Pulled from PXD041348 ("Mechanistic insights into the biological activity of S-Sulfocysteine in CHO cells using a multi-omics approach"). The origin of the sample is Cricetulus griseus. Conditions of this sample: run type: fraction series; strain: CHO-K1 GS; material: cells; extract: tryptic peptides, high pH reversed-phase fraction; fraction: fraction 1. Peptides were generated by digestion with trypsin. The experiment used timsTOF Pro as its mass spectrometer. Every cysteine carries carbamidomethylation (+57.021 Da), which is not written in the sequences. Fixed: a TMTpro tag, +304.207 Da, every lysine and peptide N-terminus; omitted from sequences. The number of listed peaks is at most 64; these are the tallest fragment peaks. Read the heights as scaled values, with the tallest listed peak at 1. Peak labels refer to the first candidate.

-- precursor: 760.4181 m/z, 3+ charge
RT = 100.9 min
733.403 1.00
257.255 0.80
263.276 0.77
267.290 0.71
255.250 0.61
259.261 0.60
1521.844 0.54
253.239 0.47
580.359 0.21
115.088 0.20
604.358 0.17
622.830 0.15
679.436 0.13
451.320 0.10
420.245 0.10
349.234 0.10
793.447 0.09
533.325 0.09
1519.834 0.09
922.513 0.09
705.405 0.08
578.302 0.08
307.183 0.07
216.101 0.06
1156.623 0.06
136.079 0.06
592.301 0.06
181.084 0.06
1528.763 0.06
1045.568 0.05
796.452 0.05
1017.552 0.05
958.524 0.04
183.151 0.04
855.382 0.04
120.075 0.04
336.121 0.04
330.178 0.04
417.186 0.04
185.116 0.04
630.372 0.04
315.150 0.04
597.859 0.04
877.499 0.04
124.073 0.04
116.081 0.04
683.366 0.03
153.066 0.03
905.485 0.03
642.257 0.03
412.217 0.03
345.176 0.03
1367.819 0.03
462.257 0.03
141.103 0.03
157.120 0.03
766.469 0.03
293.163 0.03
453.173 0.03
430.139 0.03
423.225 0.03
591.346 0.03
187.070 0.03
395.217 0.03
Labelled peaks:
- y1, 451.32
- y2, 580.36
- y3, 679.44
- y5, 922.51
- b1, 420.25
- b2, 533.33
- b3, 604.36
- b4, 733.40
- b6, 958.52
- b7, 1045.57
- y5-17, 905.49
- a4, 705.41
- a7, 1017.55
Possible sequences:
  DIAEPQSQAIQDVEK [99%]
Modifications: only the fixed ones
Precursor error: +1.0 ppm
Share of listed intensity explained: 24%
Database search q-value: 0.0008
Observed mass: 2278.232 Da
Residues whose order the peaks leave open: P5-Q6, Q8-I10, Q11-D12